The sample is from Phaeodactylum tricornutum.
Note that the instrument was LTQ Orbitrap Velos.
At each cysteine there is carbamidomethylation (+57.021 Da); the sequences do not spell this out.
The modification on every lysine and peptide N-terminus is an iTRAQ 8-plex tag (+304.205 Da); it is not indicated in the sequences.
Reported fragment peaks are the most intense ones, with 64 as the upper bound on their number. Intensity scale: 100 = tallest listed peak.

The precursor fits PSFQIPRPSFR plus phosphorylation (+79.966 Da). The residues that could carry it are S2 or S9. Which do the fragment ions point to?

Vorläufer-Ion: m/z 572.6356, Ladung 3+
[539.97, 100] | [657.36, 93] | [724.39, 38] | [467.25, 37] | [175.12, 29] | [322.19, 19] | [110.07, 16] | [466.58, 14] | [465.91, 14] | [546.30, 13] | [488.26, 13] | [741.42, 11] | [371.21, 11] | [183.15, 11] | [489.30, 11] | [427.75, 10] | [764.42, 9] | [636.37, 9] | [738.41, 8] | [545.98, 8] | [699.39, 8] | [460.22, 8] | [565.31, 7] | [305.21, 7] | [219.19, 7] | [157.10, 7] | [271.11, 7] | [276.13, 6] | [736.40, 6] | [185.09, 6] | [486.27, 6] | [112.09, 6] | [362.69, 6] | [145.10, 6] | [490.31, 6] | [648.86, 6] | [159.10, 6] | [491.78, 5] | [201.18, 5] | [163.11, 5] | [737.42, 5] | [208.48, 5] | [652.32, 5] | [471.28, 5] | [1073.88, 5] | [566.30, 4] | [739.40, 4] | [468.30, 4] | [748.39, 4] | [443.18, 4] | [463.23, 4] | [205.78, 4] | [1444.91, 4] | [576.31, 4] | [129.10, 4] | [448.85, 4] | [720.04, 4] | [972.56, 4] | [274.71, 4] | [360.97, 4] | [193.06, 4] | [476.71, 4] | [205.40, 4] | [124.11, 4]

The answer is S9, corresponding to PSFQIPRPS(ph)FR. The site that agrees with b2 at 489.30, b3 at 636.37 and b4 at 764.42 is S9 and not S2.

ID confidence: confident, 99%
Matched peaks:
immonium R-17 112.09
y1 175.12
y2 322.19
y6-98^2+ 371.21
y7-98^2+ 427.75
b2-18 471.28
internal FQIP 486.27
y4-98 488.26
b2 489.30
y8-98^2+ 491.78
precursor-98^3+ 539.97
y9-98^2+ 565.31
b3 636.37
y6-98 741.42
b4 764.42